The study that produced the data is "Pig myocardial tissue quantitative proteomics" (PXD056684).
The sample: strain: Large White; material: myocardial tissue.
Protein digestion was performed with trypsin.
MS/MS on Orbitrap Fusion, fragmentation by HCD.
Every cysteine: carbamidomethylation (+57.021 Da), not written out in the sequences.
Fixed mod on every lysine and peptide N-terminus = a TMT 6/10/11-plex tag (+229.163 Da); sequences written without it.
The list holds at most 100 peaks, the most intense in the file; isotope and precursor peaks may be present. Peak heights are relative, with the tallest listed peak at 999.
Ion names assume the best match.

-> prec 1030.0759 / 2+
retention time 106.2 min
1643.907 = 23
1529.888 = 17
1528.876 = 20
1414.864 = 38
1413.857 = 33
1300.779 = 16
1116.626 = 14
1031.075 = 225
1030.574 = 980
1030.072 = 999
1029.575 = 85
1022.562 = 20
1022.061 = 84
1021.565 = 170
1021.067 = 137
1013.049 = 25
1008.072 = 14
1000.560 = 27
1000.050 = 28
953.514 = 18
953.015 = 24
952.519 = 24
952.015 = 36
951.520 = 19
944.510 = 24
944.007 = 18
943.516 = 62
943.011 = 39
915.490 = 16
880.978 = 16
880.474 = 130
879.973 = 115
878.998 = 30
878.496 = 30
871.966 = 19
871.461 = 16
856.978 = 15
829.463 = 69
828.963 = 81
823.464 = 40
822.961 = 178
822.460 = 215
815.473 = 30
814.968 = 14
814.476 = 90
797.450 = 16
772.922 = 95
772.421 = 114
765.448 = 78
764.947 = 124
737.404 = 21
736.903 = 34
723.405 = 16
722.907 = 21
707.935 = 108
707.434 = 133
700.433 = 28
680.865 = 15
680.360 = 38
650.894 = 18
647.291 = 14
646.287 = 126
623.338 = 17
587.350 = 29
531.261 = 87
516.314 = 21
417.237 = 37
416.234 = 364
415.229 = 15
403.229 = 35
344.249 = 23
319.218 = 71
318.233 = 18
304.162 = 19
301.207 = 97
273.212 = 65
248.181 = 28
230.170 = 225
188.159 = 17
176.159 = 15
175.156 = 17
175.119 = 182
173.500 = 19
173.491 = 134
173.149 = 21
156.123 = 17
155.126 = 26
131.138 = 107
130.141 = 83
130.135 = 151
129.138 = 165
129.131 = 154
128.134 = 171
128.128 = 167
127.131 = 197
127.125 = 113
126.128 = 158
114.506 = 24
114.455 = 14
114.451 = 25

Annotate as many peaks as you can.
175.119 is y1 +R; 304.162 is y2 +E; 403.229 is y3 +V; 516.314 is y4 +I; 587.350 is y5 +A; 700.433 is y6 +I; 814.476 is y7 +N; 943.516 is y8 +E; 1300.779 is y9 +K; 650.894 is y9^2+; 1413.857 is y10 +L; 707.434 is y10^2+; 1528.876 is y11 +D; 764.947 is y11^2+; 1643.907 is y12 +D; 822.460 is y12^2+; 879.973 is y13^2+ +N(deam); 301.207 is b1 +A; 416.234 is b2 +N(deam); 531.261 is b3 +D; 646.287 is b4 +D; 1116.626 is b6 +LK; 623.338 is b7^2+ +E; 680.360 is b8^2+ +N; 736.903 is b9^2+ +I; 772.421 is b10^2+ +A; 828.963 is b11^2+ +I; 878.496 is b12^2+ +V; 943.011 is b13^2+ +E; 797.450 is y7-NH3; 871.461 is y13-NH3^2+; 273.212 is a1; 1021.067 is prec-H2O^2+; 1030.072 is prec^2+; 230.170 is whole tag; 126.128 is reporter; 127.125 is reporter; 127.131 is reporter; 128.128 is reporter; 128.134 is reporter; 129.131 is reporter; 129.138 is reporter; 130.135 is reporter; 130.141 is reporter; 131.138 is reporter; 417.237 is b2 M+1; 647.291 is b4 M+1; 680.865 is b8^2+ M+1; 707.935 is y10^2+ M+1; 737.404 is b9^2+ M+1; 765.448 is y11^2+ M+1; 772.922 is b10^2+ M+1; 815.473 is y7 M+1; 822.961 is y12^2+ M+1; 823.464 is y12^2+ M+2; 829.463 is b11^2+ M+1; 871.966 is y13-NH3^2+ M+1; 878.998 is b12^2+ M+1; 880.474 is y13^2+ M+1; 880.978 is y13^2+ M+2; 1021.565 is prec-H2O^2+ M+1; 1022.061 is prec-H2O^2+ M+2; 1022.562 is prec-H2O^2+ M+3; 1030.574 is prec^2+ M+1; 1031.075 is prec^2+ M+2; 1414.864 is y10 M+1; 1529.888 is y11 M+1

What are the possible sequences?
- AN(deam)DDLKENIAIVER (confidence 0.99)

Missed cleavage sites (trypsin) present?
Yes; the enzyme missed 1, after K6.